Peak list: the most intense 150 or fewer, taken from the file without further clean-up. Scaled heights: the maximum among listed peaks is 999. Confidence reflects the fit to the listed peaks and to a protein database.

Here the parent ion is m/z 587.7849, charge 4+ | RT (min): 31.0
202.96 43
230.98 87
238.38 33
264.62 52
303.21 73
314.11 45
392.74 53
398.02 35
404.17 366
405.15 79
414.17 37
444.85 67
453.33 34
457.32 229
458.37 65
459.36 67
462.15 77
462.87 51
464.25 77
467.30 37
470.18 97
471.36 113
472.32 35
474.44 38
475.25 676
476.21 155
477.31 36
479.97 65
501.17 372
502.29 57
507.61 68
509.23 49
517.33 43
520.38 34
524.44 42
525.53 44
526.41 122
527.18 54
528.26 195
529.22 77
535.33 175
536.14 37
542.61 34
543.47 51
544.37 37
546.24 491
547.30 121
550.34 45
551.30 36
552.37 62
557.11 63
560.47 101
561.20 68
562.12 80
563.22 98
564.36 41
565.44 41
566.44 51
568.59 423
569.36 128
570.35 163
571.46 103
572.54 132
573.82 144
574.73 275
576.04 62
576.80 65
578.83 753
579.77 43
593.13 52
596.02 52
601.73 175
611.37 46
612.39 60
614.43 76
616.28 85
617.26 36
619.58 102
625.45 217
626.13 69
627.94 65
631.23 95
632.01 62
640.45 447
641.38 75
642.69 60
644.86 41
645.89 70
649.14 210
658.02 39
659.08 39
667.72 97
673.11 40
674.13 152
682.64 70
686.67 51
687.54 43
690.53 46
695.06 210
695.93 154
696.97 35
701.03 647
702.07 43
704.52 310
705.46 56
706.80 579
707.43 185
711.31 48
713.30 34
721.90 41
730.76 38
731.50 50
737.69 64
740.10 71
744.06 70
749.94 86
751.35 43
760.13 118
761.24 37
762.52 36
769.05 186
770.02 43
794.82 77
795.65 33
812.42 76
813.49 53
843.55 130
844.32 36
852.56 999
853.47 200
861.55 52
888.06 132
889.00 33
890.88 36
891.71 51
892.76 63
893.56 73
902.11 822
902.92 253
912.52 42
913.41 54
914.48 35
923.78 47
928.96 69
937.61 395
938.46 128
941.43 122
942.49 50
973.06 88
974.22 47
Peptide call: TEVHTPFEQDFEKDVAATQR
P(correct): 99%
Alternatives: nothing close
Mods: none
Molecular formula: C102H154N28O36
Monoisotopic mass: 2347.1081 Da
Precursor error: +1.0 ppm
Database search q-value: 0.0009
From protein: Putative isocitrate lyase subunit A (aceAa, O07718)
Neutral mass: 2347.110 Da
Specificity: one end was not made by the enzyme
Residues whose order the peaks leave open: V3-P6, D10-D14, Q19-R20
Fragment assignments: y2 303.21, y3 404.17, y4 475.25, y5 546.24, y11^2 640.45, y12^2 704.52, y12^3 470.18, y13^2 769.05, y14^3 562.12, y18^3 706.80, y19^3 749.94, b2 230.98, b7 812.42, b8^2 471.36, b9^2 535.33, b14^2 852.56, b15^2 902.11, b16^2 937.61, b16^3 625.45, b17^2 973.06, b17^3 649.14, y4-H2O 457.32, y5-H2O 528.26, b14-H2O^2 843.55, b8 or y16^2 941.43, y3 iso1 405.15, y4-H2O iso1 458.37, y4 iso1 476.21, y5 iso1 547.30

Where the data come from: The sample originates from Mycobacterium tuberculosis variant bovis BCG. Recorded for this sample: strain: BCG; material: membrane vesicles; extract: SDS-PAGE in-gel tryptic digest. For digestion, trypsin was used. Instrument for these spectra: LTQ Orbitrap Velos Pro. Fragments were measured at unit resolution, so match them within 0.5 m/z.